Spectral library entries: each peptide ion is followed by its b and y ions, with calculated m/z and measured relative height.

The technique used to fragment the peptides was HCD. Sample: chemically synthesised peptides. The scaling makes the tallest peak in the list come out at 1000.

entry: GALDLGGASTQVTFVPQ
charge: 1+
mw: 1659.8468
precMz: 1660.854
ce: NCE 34
mz: [655.34,357.18,244.13,527.28,742.37,470.26,843.42,584.30,971.48,1070.55,242.15,129.07,1171.60,147.08]
intensity: [1000,980,600,540,490,430,410,380,350,330,210,130,120,70]
assignment: ["b8","b4","y2","b6","b9","b5","b10","b7","b11","b12","b3","b2","b13","y1"]

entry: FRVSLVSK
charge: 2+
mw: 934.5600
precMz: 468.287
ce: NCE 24
mz: [702.43,234.14,789.46,603.36,147.11,632.40,333.21,490.28,395.23,304.18]
intensity: [1000,590,520,320,290,60,50,50,40,30]
assignment: ["b6","y2","b7","b5","y1","y6","y3","b4","b7²⁺","b2"]

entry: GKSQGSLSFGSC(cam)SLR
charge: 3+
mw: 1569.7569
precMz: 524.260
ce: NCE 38
mz: [679.32,622.30,535.27,826.39,375.24,175.12,913.42,186.12,288.20,545.27,745.38,658.35,268.14,273.16,401.21,311.65,458.24]
intensity: [1000,330,280,270,250,230,150,100,70,60,60,50,40,30,30,20,10]
assignment: ["y6","y5","y4","y7","y3","y1","y8","b2","y2","b6","b8","b7","y4²⁺","b3","b4","y5²⁺","b5"]